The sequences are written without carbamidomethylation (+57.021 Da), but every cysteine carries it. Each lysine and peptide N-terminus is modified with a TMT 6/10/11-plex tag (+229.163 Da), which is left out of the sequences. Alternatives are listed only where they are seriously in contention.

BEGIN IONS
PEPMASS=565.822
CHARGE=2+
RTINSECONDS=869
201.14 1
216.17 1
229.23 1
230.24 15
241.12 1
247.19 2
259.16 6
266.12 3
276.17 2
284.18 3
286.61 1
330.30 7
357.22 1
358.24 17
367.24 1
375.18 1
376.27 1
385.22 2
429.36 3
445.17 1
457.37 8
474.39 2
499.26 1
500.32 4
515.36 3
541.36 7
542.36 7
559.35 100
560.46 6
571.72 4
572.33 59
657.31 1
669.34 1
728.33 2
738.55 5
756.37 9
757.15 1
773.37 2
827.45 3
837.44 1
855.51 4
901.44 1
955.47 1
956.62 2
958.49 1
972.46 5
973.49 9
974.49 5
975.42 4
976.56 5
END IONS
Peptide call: QVDPSVTR, probability 0.99
Formula: C45[13C]4H84N13[15N]O16
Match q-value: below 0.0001
Protein match: Protein MEMO1 (Memo1, Q91VH6)
Taxon: Mus musculus
Precursor neutral mass: 1129.629 Da
Stretches of unproven order: P4-V6
Ions assigned:
259.16,y2-17
276.17,y2
330.30,a1
358.24,b1
429.36,a2
457.37,b2
541.36,y5-18
542.36,y5-17
559.35,y5
560.46,y5 isotope
572.33,b3
738.55,b5-18
756.37,b5 or y7-17
773.37,y7
827.45,a6
855.51,b6
956.62,b7

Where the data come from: The sample derives from Mus musculus. Proteolysis: trypsin. Mass spectrometer used: Orbitrap Eclipse. Fragment masses are of low resolution, good to about 0.5 m/z.